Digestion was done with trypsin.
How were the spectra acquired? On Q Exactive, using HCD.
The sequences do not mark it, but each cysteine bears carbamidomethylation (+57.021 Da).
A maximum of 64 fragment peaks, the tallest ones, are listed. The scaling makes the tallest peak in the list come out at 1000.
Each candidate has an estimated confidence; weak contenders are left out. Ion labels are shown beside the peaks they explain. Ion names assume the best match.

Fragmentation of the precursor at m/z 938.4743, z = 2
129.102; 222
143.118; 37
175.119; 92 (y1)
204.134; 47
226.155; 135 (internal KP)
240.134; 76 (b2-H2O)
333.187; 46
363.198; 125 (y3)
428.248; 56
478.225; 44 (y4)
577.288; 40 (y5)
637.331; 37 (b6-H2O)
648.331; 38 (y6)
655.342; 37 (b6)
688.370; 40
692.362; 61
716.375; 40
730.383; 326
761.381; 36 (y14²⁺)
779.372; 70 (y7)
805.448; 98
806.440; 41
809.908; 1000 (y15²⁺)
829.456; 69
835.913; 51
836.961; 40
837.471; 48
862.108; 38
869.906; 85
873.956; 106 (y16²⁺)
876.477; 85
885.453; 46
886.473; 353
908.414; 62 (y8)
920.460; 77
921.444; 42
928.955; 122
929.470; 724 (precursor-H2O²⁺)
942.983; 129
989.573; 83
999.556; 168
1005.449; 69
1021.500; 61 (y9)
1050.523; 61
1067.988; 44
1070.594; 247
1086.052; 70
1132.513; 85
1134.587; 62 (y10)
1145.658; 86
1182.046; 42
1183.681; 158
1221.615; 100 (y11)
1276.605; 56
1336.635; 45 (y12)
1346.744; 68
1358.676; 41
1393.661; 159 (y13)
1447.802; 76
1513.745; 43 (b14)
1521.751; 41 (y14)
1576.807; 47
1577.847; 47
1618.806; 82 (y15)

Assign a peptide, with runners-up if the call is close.
EKPKGDSLLEMAVDTSR 99%

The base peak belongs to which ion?
m/z 809.908 = y15²⁺; the last 15 residues (PKGDSLLEMAVDTSR), charge 2+.

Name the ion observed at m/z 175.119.
What appears at m/z 175.119 is y1, namely the last residue (R), charge 1+.